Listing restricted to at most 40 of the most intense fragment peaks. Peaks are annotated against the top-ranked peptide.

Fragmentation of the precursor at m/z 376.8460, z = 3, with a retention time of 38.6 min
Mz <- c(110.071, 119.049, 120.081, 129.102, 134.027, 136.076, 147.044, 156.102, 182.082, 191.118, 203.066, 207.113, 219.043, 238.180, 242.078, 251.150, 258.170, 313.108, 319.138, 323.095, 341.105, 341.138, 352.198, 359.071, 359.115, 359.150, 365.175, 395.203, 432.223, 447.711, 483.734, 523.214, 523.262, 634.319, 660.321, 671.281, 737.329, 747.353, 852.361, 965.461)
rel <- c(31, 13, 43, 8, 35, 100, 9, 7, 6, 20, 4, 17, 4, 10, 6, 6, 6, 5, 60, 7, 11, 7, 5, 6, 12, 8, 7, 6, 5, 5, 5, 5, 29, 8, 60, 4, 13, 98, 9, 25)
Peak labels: 182.08 [y(1) +Y] | 395.20 [y(3) +RG] | 523.26 [y(4) +Q] | 660.32 [y(5) +H] | 747.35 [y(6) +S] | 447.71 [y(7)++ +F] | 965.46 [y(8) +A] | 365.18 [y(6)-H2O++] | 359.15 [b(6)-NH3++] | 207.11 [a(2)] | 110.07 [H immonium] | 120.08 [F immonium] | 136.08 [Y immonium]
Top candidate: YAFSHQRGY
Chance of being right: 99%
PTMs: none | Theoretical neutral mass: 1127.5148 Da | Matched intensity: 60% | Bond coverage: 7 of 8 | Organism: Homo sapiens | Neutral mass: 1127.516 Da | Stretches of unproven order: R7-G8

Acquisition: The sample material stems from Homo sapiens. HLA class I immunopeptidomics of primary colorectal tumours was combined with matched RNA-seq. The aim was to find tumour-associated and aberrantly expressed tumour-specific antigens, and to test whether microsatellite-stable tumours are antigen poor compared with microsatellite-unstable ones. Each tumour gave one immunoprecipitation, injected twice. Sample details: material: primary tumor tissue (colon); clinical group: colorectal signet ring cell carcinoma; extract: HLA class I peptides (W6/32 immunoprecipitation). Digestion enzyme: none used. The mass spectrometer used for acquisition was Orbitrap Ascend.